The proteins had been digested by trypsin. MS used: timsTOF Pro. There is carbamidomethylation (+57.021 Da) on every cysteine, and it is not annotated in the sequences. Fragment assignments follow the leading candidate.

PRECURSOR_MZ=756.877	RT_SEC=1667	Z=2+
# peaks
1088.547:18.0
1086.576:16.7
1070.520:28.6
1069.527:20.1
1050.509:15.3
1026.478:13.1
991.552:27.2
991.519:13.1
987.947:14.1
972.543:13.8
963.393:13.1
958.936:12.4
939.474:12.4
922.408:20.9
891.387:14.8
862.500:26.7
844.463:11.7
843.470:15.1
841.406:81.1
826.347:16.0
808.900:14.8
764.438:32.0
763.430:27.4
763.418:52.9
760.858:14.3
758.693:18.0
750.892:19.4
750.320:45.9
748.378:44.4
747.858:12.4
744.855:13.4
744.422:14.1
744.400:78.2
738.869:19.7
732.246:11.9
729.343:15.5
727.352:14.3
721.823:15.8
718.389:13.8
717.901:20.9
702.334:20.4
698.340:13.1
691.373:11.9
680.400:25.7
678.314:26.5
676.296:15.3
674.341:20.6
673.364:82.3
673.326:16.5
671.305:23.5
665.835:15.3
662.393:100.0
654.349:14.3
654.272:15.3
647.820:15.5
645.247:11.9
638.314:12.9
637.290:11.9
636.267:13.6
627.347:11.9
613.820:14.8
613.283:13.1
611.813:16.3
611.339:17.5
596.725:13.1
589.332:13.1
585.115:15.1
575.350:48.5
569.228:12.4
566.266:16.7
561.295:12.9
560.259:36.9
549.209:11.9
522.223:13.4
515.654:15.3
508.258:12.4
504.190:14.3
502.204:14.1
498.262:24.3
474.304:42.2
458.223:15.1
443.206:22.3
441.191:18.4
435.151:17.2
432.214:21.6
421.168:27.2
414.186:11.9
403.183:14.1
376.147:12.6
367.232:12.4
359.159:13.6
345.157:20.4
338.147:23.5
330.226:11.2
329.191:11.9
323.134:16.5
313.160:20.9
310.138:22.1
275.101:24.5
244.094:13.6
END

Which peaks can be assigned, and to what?
474.30 (y4) | 575.35 (y5 +T) | 662.39 (y6 +S) | 763.43 (y7 +T) | 862.50 (y8 +V) | 991.55 (y9 +E) | 421.17 (b3 +YEQ) | 522.22 (b4 +T) | 750.32 (b6 +EV) | 275.10 (b2-H2O) | 748.38 (precursor-NH3^2) | 359.16 (int. EQT) | 458.22 (int. QTEV)

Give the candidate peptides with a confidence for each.
YEQTEVTSTSLVR (prob. 0.99)

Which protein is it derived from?
TonB-dependent receptor (CCNA_01051, A0A0H3C6D0), residues 635 to 647.

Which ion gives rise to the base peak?
The ion observed at m/z 662.393 is y6. It represents the last 6 residues (STSLVR), charge 1+.

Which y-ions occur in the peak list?
y4, y5, y6, y7, y8 and y9.

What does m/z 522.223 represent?
You are looking at b4 at m/z 522.223, which corresponds to the first 4 residues (YEQT), charge 1+.